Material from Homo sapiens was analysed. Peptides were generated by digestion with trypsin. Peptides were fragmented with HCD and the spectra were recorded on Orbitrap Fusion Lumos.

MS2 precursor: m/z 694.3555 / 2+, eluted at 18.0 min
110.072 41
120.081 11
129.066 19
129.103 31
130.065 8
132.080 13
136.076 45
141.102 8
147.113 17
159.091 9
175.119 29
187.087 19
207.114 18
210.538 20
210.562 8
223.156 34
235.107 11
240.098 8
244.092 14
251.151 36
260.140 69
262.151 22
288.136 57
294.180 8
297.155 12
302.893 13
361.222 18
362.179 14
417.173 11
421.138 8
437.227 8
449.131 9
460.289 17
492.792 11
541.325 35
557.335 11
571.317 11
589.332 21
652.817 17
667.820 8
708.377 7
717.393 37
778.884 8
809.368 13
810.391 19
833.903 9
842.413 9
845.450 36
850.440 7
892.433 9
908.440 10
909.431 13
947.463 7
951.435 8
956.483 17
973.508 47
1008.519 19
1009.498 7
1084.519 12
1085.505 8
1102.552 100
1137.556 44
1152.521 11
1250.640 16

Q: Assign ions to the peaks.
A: 175.119 (y1), 850.440 (y7), 1008.519 (y9), 1137.556 (y10), 1250.640 (y11), 251.151 (b2), 362.179 (b7^2), 223.156 (a2), 110.072 (H immonium), 120.081 (F immonium)

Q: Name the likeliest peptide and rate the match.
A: HLESAGQTEIFR
How sure: high
Probably mixed in: TWEQQQEVVSR (2+, m/z 695.34): 262.151 (y2), 288.136 (b2), 361.222 (y3), 460.289 (y4), 589.332 (y5), 717.393 (y6), 845.450 (y7), 973.508 (y8), 1102.552 (y9)